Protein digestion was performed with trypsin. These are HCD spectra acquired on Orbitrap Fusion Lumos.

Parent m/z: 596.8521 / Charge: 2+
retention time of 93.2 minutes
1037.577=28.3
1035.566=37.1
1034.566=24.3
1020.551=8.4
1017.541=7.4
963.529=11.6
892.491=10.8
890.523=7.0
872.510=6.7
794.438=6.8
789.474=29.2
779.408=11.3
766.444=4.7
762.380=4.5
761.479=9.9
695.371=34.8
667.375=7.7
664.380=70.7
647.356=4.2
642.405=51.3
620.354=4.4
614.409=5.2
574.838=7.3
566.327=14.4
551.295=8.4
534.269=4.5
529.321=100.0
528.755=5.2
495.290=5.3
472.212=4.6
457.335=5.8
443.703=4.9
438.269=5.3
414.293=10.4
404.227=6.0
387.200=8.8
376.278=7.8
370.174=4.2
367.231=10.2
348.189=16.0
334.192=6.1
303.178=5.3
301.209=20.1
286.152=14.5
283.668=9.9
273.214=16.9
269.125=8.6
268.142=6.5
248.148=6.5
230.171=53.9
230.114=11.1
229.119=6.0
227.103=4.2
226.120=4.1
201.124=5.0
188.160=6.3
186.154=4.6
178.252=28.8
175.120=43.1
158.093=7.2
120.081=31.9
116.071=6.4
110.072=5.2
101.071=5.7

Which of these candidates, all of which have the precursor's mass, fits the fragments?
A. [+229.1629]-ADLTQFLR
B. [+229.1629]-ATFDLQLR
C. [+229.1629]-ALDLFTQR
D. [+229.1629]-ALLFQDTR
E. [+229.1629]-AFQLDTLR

Option C, [+229.1629]-ALDLFTQR.

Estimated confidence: firm
Peaks accounted for: 175.120: y1, 303.178: y2, 404.227: y3, 551.295: y4, 664.380: y5, 779.408: y6, 892.491: y7, 301.209: b1, 414.293: b2, 529.321: b3, 642.405: b4, 789.474: b5, 890.523: b6, 158.093: y1-NH3, 286.152: y2-NH3, 387.200: y3-NH3, 534.269: y4-NH3, 647.356: y5-NH3, 762.380: y6-NH3, 872.510: b6-H2O, 273.214: a1, 614.409: a4, 761.479: a5, 201.124: internal-LD-CO, 229.119: internal-LD, 230.114: internal-TQ, 101.071: Imm-Q, 120.081: Imm-F, 230.171: tag ion